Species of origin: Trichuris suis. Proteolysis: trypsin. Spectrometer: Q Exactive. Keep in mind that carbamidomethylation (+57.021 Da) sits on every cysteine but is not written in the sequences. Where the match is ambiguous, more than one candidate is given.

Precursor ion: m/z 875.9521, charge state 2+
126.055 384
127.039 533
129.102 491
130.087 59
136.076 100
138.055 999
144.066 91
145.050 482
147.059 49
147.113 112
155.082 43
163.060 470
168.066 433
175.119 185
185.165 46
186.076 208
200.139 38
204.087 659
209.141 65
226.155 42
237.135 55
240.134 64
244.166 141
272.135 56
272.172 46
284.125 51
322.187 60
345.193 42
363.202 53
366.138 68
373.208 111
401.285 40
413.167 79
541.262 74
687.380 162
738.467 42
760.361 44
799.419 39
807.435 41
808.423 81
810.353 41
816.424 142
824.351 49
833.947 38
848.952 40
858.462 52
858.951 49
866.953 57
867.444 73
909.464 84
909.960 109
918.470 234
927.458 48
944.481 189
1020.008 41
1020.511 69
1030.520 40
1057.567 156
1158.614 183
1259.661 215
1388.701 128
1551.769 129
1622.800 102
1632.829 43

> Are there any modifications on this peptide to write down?
No, none to report.

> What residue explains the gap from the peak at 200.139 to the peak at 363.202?
That is a gap of 163.063, so it matches tyrosine (Y) (residue mass 163.063).

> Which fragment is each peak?
175.12: y1 +R
687.38: y6
816.42: y7 +E
944.48: y8 +Q
1057.57: y9 +L
1158.61: y10 +T
1259.66: y11 +T
1388.70: y12 +E
1551.77: y13 +Y
1622.80: y14 +A
200.14: b2 +KA
363.20: b3 +Y
927.46: y8-NH3
345.19: b3-H2O
866.95: prec-H2O^2
867.44: prec-NH3^2
136.08: immonium Y

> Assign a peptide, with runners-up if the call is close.
KAYETTLQEGLNVER
Match confidence: 99%

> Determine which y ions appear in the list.
y1, y6, y7, y8, y9, y10, y11, y12, y13 and y14.

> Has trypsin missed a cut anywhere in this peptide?
Missed after K1; count 1.